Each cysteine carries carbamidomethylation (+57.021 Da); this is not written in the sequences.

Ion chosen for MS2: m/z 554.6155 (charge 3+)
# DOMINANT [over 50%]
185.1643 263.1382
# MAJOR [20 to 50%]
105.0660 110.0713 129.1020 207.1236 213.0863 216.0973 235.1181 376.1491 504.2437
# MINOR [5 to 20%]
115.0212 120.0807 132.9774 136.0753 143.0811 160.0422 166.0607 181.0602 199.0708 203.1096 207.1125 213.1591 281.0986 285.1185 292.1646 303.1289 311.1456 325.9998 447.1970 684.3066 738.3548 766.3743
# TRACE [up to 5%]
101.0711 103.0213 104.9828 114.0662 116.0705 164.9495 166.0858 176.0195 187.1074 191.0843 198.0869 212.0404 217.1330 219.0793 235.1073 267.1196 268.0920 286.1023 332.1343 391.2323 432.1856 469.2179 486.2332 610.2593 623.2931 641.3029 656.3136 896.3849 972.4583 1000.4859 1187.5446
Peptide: LVSQSFPHPDYKPF
Confidence: more likely than not
Peak assignments: 101.0711 -> Q immonium, 110.0713 -> H immonium, 120.0807 -> F immonium, 136.0753 -> Y immonium, 166.0858 -> y1, 185.1643 -> a2, 213.1591 -> b2, 263.1382 -> y2, 285.1185 -> int. SQS-H2O, 303.1289 -> int. SQS, 376.1491 -> int. PDY, 391.2323 -> y3, 447.1970 -> int. PHPD, 469.2179 -> int. SFPH, 504.2437 -> int. PDYK, 610.2593 -> int. PHPDY, 738.3548 -> int. PHPDYK, 766.3743 -> y6, 1000.4859 -> y8

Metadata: Source species: Rattus norvegicus. The sample: method: nanoLC-MS/MS, data-dependent acquisition, label-free. Digestion of the proteins employed trypsin.